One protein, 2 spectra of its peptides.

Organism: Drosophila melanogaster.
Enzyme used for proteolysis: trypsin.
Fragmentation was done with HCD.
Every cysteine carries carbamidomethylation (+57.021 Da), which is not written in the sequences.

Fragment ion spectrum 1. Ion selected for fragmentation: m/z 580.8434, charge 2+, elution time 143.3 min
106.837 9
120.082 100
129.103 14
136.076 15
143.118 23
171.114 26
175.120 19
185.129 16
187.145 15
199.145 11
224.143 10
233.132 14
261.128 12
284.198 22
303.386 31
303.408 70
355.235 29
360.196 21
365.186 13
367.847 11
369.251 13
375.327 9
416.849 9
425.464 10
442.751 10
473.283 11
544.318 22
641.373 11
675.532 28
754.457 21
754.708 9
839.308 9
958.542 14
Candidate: M(ox)IVIAPLFGIA
Estimated confidence: almost certain, 99%
Fragment ions: 120.082 (Imm-F) | 185.129 (y2-H2O) | 233.132 (a2) | 261.128 (b2) | 284.198 (internal VIA) | 360.196 (b3) | 473.283 (b4) | 544.318 (b5) | 641.373 (b6) | 754.457 (b7) | 958.542 (b9)

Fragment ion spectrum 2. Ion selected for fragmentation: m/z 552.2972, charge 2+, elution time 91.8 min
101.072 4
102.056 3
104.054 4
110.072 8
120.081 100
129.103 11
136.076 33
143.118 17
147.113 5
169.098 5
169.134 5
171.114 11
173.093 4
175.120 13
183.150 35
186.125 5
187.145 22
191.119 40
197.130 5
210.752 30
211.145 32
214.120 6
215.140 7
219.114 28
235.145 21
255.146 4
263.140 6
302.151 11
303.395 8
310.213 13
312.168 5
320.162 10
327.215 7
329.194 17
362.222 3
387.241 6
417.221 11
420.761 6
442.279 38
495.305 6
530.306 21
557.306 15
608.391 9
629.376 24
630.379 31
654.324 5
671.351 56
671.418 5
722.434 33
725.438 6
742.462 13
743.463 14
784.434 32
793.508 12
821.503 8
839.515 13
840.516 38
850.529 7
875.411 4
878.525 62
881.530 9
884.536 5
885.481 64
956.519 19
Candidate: FATLNDLGPR
Estimated confidence: almost certain, 99%
Fragment ions: 120.081 (Imm-F) | 143.118 (internal LG-CO) | 171.114 (internal LG) | 173.093 (internal AT) | 175.120 (y1) | 187.145 (internal TL-CO) | 191.119 (a2) | 197.130 (internal TL-H2O) | 215.140 (internal TL) | 219.114 (b2) | 255.146 (y2-NH3) | 302.151 (b3-H2O) | 312.168 (y3-NH3) | 320.162 (b3) | 329.194 (y3) | 442.279 (y4) | 557.306 (y5) | 654.324 (y6-NH3) | 671.351 (y6) | 784.434 (y7) | 885.481 (y8) | 956.519 (y9)

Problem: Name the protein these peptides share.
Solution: Mitochondrial glutamate carrier 2 (GC1, Q9VGF7).

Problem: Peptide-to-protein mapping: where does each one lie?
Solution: FATLNDLGPR (207-216), MIVIAPLFGIA (293-303).

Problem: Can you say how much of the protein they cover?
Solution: The protein has 321 residues and they cover 21 of them (7%).